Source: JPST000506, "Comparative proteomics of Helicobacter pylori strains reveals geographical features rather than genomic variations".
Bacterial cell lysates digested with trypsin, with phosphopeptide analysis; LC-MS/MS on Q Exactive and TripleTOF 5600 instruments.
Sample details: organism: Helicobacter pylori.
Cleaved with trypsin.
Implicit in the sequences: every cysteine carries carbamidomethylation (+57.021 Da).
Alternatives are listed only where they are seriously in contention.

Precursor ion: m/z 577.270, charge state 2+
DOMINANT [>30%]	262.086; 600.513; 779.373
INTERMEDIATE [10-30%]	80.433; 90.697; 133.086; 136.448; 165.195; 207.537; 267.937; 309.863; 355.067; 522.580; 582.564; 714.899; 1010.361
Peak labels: b_2+ at 262.086, y_7+ at 779.373
Best hit: NM[Oxidation]LNSVNAM[Oxidation]K (prob. 0.60)
Observed mass: 1152.525 Da